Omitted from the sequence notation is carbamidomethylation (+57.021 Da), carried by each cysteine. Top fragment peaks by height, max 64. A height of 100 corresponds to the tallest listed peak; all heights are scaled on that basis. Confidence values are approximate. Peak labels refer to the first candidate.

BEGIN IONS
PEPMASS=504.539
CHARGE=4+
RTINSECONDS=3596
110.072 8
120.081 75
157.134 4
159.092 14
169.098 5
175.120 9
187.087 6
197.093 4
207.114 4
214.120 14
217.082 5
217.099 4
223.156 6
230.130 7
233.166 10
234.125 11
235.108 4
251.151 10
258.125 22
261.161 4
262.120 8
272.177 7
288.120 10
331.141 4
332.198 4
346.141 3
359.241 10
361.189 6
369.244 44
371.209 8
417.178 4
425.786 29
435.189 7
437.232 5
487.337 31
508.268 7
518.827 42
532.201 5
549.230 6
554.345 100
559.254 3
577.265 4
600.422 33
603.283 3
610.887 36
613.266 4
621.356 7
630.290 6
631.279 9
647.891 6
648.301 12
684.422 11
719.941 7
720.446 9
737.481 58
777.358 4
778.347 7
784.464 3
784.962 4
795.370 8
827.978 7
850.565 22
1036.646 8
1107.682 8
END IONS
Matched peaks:
y1 +R: 175.12
y3 +AL: 359.24
y4 +K: 487.34
y5 +I: 600.42
y6 +H: 737.48
y6(2+): 369.24
y7 +I: 850.57
y7(2+): 425.79
y8 +W: 1036.65
y8(2+): 518.83
y9 +A: 1107.68
y9(2+): 554.35
y10(2+) +I: 610.89
y11(2+) +F: 684.42
y12(2+) +A: 719.94
y13(2+) +E: 784.46
y14(2+) +S: 827.98
b2 +VN: 214.12
b3 +F: 361.19
b5 +SE: 577.27
b6 +A: 648.30
b7 +F: 795.37
b2-NH3: 197.09
b5-H2O: 559.25
b6-H2O: 630.29
b6-NH3: 631.28
b7-H2O: 777.36
b7-NH3: 778.35
int FS-CO: 207.11
int SE: 217.08
int FS-H2O: 217.10
int IH-CO: 223.16
int AW-CO: 230.13
int FI-CO: 233.17
int NF-CO: 234.13
int FS: 235.11
int IH: 251.15
int AW: 258.13
int FI: 261.16
int NF: 262.12
int SEA: 288.12
int AFI: 332.20
int IAW: 371.21
int FSEA: 435.19
int WIH: 437.23
int AWIH: 508.27
imm. H: 110.07
imm. F: 120.08
imm. W: 159.09
y12(2+) isotope: 720.45
y13(2+) isotope: 784.96
Peptide candidates:
#1 VNFSEAFIAWIHIKALR | secure
Elemental formula: C97H147N25O22
Matched intensity: 93%
Observed mass: 2014.127 Da
Order not shown by the fragments: V1-N2, A15-L16

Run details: The sample was prepared from Homo sapiens. Peptides were produced with trypsin as the protease. The fragmentation method was HCD.